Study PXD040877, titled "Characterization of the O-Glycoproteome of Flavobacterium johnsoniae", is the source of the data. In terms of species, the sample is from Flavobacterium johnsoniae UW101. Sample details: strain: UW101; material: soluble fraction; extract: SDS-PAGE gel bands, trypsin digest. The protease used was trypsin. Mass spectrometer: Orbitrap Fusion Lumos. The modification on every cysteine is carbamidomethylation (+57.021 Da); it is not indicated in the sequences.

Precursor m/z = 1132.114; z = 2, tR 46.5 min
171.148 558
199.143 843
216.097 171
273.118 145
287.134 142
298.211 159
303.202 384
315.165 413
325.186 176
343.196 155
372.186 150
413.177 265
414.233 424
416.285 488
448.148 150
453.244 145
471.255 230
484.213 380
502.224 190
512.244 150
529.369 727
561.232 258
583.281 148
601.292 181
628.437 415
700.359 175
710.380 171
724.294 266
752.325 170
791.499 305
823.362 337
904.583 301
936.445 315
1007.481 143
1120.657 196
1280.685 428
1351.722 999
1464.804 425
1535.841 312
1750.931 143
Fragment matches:
| m/z | ion |
|---|---|
| 303.20 | y3 +GVK |
| 416.29 | y4 +L |
| 529.37 | y5 +L |
| 628.44 | y6 +V |
| 791.50 | y7 +Y |
| 904.58 | y8 +L |
| 1120.66 | y10 +TD |
| 1280.69 | y11 +C |
| 1351.72 | y12 +A |
| 1464.80 | y13 +I |
| 1535.84 | y14 +A |
| 1750.93 | y17 +GSA |
| 199.14 | b2 +VV |
| 298.21 | b3 +V |
| 710.38 | b9-H2O |
| 171.15 | a2 |
| 216.10 | internal SGA |
| 273.12 | internal SGAG |
| 287.13 | internal AGSA |
| 315.17 | internal VSGA |
| 343.20 | internal VVSG |
| 448.15 | internal ACTD |
Peptide: VVVSGAGSAAIACTDLYVLLGVK (99%)
Modifications: only the fixed ones
Chemical formula: C101H171N25O31S
Intensity explained: 66%
Protein: Malate dehydrogenase (Oxaloacetate-decarboxylating) (NADP(+))., Phosphate acetyltransferase (Fjoh_1651, A5FJD9)
Position in protein: 191-213
Observed mass: 2262.213 Da
Order taken from the database: S4-A6, G7-A9, T14-D15, G21-K23